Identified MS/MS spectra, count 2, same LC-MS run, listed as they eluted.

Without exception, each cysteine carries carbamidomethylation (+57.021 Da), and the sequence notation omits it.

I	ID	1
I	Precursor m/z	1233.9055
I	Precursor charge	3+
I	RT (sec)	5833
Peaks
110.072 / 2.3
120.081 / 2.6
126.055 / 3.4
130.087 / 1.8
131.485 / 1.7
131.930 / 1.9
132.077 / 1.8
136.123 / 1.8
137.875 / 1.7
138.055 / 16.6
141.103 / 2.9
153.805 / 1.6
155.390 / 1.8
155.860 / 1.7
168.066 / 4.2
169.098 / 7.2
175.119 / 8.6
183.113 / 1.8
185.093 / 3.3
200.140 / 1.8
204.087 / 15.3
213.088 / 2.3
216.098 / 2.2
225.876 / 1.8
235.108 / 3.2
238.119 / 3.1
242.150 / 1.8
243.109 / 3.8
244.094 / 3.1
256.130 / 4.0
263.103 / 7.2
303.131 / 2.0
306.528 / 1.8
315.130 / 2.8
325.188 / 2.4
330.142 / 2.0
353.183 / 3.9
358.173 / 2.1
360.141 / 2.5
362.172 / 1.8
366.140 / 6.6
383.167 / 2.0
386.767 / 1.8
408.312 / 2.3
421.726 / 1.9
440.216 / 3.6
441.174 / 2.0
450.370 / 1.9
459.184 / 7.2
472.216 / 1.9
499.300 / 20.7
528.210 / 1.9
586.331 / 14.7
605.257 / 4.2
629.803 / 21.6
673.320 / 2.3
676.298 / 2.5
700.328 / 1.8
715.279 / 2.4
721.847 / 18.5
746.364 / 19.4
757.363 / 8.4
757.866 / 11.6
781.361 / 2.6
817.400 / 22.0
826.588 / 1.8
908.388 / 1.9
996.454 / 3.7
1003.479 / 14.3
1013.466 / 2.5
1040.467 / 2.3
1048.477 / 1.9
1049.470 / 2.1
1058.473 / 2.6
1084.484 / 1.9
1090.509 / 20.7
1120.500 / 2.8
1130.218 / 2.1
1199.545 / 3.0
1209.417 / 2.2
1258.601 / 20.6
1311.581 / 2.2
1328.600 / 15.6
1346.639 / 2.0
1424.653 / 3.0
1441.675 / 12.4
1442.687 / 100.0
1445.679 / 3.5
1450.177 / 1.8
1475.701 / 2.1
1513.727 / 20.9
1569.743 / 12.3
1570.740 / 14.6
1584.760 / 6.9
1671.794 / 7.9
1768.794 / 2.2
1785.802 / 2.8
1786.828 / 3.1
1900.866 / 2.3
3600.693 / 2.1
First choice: DFVNEAISHWELQSEGGQSAAPSPASWACSPNLR as its M+1 isotope
Confidence: 0.90
Runners-up: none in contention
Marked peaks: 110.072: H immonium, 120.081: F immonium, 141.103: int AP-CO, 169.098: int AP, 175.119: y1, 185.093: int PS, 216.098: int QS, 235.108: a2, 238.119: int APS-H2O, 242.150: int LQ, 243.109: int GGQ, 244.094: int NE, 256.130: int APS, 263.103: b2, 315.130: int NEA, 325.188: int PNL, 330.142: int GGQS, 353.183: int APSP, 358.173: int QSAA, 362.172: b3, 440.216: int PSPAS, 459.184: b4-NH3, 499.300: y4, 586.331: y5, 605.257: b5, 629.803: y11^2, 673.320: y12^2, 676.298: b6, 721.847: y13^2, 746.364: y6, 757.363: y14^2, 757.866: y14^2+i, 817.400: y7, 1003.479: y8, 1013.466: b9, 1049.470: b19-NH3^2, 1084.484: b20-H2O^2, 1090.509: y9, 1120.500: b21-NH3^2, 1199.545: b10, 1258.601: y11, 1328.600: b11, 1424.653: b12-NH3, 1441.675: b12, 1442.687: y13, 1513.727: y14, 1569.743: b13, 1570.740: b13+i, 1584.760: y15, 1671.794: y16, 1768.794: b15-NH3, 1785.802: b15

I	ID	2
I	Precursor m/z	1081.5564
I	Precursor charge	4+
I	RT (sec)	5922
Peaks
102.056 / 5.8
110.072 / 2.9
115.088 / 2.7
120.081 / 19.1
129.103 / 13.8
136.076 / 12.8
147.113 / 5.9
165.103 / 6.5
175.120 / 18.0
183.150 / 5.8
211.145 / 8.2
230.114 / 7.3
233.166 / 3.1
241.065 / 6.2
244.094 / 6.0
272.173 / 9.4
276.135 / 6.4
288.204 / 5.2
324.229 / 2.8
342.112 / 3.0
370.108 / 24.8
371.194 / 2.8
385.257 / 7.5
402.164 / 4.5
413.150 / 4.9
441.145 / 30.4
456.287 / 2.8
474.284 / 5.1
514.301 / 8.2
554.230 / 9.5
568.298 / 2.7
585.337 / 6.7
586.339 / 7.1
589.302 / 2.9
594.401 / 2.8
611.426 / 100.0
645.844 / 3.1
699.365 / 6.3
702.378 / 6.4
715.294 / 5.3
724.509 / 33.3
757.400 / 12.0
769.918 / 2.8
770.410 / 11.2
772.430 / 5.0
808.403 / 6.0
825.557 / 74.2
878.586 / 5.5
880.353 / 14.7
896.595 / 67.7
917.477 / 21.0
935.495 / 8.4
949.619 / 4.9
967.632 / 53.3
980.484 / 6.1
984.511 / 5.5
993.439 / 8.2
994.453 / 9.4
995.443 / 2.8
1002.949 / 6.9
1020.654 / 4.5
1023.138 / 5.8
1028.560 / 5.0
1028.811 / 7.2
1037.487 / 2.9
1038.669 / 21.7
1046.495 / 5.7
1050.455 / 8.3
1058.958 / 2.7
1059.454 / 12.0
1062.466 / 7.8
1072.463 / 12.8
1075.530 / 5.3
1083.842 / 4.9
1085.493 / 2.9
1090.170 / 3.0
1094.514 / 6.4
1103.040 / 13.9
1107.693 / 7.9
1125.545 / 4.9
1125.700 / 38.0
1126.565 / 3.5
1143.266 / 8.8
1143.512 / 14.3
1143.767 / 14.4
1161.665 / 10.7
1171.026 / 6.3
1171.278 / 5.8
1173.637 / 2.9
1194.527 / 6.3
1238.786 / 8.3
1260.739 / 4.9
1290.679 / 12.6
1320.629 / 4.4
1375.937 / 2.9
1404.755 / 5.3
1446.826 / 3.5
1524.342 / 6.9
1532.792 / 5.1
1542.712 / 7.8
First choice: LKDVGGEAFYPLLEDDQSNLPHSNSNNELSAAATLPLIIR as its M+1 isotope
Confidence: 0.90
Runners-up: none in contention
Marked peaks: 102.056: E immonium, 110.072: H immonium, 120.081: F immonium, 136.076: Y immonium, 175.120: y1, 183.150: int PL-CO, 211.145: int PL, 230.114: int SAA, 244.094: int DQ, 288.204: y2, 324.229: int PLL, 456.287: b4, 568.298: int PLLED, 589.302: b11^2, 594.401: y5-NH3, 611.426: y5, 645.844: b12^2, 699.365: b7, 702.378: b13^2, 724.509: y6, 770.410: b8, 825.557: y7, 878.586: y8-H2O, 896.595: y8, 917.477: b9, 949.619: y9-H2O, 967.632: y9, 980.484: b18-H2O^2, 1020.654: y10-H2O, 1028.811: b28^3, 1037.487: b19-H2O^2, 1038.669: y10, 1046.495: b19^2, 1094.514: b20-NH3^2, 1103.040: b20^2, 1107.693: y11-H2O, 1125.700: y11, 1238.786: y12, 1290.679: b12, 1320.629: b24^2, 1532.792: b14, 1542.712: b28^2

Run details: The sample was prepared from Homo sapiens. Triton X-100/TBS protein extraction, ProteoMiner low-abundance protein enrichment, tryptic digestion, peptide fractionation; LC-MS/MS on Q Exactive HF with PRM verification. Recorded for this sample: material: kidney tissue; method: LC-MS/MS, Q Exactive HF. The peptides result from digestion with trypsin. Fragmentation was done with HCD.